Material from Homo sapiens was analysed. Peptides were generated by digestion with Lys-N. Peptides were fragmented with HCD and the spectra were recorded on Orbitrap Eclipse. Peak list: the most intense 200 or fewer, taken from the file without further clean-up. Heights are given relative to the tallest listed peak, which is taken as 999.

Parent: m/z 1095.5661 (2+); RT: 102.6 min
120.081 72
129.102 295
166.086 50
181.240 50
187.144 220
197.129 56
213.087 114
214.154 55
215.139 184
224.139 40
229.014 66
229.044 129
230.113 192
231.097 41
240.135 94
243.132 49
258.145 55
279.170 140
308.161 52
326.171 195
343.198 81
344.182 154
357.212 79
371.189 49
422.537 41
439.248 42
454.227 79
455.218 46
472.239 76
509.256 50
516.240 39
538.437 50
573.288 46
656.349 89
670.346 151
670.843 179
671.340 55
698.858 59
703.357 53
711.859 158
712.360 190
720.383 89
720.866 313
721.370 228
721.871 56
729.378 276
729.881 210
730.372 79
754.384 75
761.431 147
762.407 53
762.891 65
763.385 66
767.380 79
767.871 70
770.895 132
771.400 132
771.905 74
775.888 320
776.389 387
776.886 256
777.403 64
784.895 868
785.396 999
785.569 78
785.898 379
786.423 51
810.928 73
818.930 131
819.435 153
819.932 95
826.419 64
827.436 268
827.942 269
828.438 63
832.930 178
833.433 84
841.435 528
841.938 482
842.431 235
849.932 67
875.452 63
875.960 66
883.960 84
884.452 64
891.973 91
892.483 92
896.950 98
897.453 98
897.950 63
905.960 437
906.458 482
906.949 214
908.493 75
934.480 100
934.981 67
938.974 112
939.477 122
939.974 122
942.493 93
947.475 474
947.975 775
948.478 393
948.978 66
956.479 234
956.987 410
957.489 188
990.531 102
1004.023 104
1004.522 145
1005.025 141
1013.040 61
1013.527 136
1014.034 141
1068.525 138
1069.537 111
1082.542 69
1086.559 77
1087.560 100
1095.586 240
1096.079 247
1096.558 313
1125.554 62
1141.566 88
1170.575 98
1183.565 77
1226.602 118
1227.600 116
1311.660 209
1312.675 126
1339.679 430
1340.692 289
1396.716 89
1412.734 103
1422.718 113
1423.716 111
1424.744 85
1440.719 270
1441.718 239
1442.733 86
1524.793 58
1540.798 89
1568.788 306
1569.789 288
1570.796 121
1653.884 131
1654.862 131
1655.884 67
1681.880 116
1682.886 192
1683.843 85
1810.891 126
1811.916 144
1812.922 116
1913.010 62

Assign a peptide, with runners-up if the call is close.
- KEVFTRFC(cam)TGLTQIETLF: 0.99

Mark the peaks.
120.081  immonium F
166.086  y1
187.144  internal LT-CO
197.129  internal LT-H2O
213.087  internal ET-H2O
215.139  internal LT
230.113  internal TQ
231.097  internal ET
240.135  b2-H2O
243.132  internal IE
258.145  b2
279.170  y2
326.171  internal IET-H2O
343.198  internal LTQ
344.182  internal IET
357.212  b3
371.189  internal QIE
472.239  internal TQIE
509.256  y4
670.346  b11++
670.843  b11++ isotope
671.340  b11++ 2nd isotope
711.859  b12-H2O++
712.360  b12-NH3++
720.866  b12++
721.370  b12++ isotope
721.871  b12++ 2nd isotope
761.431  b6
775.888  b13-H2O++
776.389  b13-NH3++
776.886  b13-NH3++ isotope
784.895  b13++
785.396  b13++ isotope
785.898  b13++ 2nd isotope
832.930  b14-NH3++
833.433  b14-NH3++ isotope
841.435  b14++
841.938  b14++ isotope
896.950  b15-H2O++
897.453  b15-H2O++ isotope
897.950  b15-H2O++ 2nd isotope
905.960  b15++
906.458  b15++ isotope
908.493  b7
947.475  b16-H2O++
947.975  b16-NH3++
948.478  b16-NH3++ isotope
948.978  b16-NH3++ 2nd isotope
956.479  b16++
956.987  b16++ isotope
957.489  b16++ 2nd isotope
1004.023  b17-H2O++
1004.522  y9-NH3
1013.040  b17++
1068.525  b8
1069.537  b8 isotope
1086.559  parent-H2O++
1226.602  b10
1227.600  b10 isotope
1339.679  b11
1340.692  b11 isotope
1412.734  a12
1422.718  b12-H2O
1423.716  b12-H2O isotope
1440.719  b12
1441.718  b12 isotope
1442.733  b12 2nd isotope
1540.798  a13
1568.788  b13
1569.789  b13 isotope
1570.796  b13 2nd isotope
1681.880  b14
1682.886  b14 isotope
1810.891  b15